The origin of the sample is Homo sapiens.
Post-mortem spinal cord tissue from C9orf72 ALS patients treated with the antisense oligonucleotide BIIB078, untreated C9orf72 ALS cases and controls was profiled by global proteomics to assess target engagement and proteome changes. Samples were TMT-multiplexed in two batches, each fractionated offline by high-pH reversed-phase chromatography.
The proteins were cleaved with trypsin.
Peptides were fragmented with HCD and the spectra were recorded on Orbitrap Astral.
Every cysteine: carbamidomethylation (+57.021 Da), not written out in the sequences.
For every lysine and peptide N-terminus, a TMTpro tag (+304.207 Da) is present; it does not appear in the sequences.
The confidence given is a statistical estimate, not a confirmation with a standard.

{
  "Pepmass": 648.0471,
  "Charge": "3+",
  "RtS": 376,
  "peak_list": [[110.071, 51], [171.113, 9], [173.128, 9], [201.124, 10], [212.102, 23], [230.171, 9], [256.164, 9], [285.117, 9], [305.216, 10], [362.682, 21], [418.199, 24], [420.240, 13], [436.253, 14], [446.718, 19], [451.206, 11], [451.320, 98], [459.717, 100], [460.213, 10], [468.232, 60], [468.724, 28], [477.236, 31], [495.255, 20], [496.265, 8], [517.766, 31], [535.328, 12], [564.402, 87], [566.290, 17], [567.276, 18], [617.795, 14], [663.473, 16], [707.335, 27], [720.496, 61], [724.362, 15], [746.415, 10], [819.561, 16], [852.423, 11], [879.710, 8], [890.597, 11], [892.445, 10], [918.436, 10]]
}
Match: DM[Oxidation]R[Deamidated]QTVAVGVIK (high)
Share of listed intensity explained: 64% | Precursor neutral mass: 1941.119 Da | Order not shown by the fragments: none
Annotation:
m/z 451.320: y1
m/z 564.402: y2
m/z 720.496: y4
m/z 468.232: b5-H2O²⁺
m/z 517.766: b6-H2O²⁺
m/z 477.236: b5²⁺
m/z 468.724: b5-NH3²⁺
m/z 707.335: b3-NH3
m/z 418.199: b4-NH3²⁺
m/z 362.682: b3²⁺
m/z 567.276: b2
m/z 663.473: y3
m/z 819.561: y5
m/z 724.362: b3
m/z 420.240: b1
m/z 852.423: b4
m/z 890.597: y6
m/z 746.415: b11²⁺
m/z 201.124: internal TV
m/z 305.216: intact tag
m/z 173.128: internal TV-CO
m/z 171.113: internal VA
m/z 256.164: internal VGV